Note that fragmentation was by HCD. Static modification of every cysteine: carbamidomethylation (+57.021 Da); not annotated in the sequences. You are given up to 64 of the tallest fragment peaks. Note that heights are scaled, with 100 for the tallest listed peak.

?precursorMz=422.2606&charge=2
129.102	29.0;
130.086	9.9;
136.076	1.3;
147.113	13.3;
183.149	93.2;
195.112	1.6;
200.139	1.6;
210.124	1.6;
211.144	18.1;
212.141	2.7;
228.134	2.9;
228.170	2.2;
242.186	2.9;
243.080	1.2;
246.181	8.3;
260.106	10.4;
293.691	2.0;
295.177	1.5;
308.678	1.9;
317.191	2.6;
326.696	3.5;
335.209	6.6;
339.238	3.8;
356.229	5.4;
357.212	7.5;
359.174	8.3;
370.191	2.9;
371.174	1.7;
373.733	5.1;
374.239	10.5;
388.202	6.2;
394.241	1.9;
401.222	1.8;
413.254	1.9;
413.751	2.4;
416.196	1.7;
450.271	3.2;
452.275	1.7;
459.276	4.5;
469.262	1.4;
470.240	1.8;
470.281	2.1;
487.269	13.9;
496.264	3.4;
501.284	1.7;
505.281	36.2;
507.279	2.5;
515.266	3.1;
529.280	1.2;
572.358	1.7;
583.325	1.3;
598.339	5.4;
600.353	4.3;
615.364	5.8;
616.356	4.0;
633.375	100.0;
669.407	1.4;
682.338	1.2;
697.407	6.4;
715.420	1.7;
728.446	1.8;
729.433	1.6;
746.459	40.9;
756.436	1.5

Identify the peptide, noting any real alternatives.
PIKMQVK (very strong, 99%)

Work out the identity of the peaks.
129.10 (y1-H2O); 130.09 (y1-NH3); 147.11 (y1); 183.15 (a2); 200.14 (internal QV-CO); 211.14 (b2); 228.13 (internal QV); 228.17 (y2-H2O); 242.19 (internal IK); 246.18 (y2); 260.11 (internal MQ); 308.68 (y5-NH3++); 317.19 (y5++); 339.24 (b3); 356.23 (y3-H2O); 357.21 (y3-NH3); 359.17 (internal MQV); 373.73 (y6++); 374.24 (y3); 388.20 (internal KMQ); 413.25 (prec-H2O++); 413.75 (prec-NH3++); 470.28 (b4); 487.27 (y4-H2O); 501.28 (internal IKMQ); 505.28 (y4); 598.34 (b5); 633.38 (y5); 669.41 (a6); 697.41 (b6); 729.43 (y6-NH3); 746.46 (y6)

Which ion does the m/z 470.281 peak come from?
m/z 470.281 is labelled b4, which refers to the first 4 residues (PIKM), charge 1+.

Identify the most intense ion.
The ion observed at m/z 633.375 is y5. It represents the last 5 residues (KMQVK), charge 1+.

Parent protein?
Proline-rich acidic protein 1 (PRAP1, Q96NZ9), residues 27 to 33.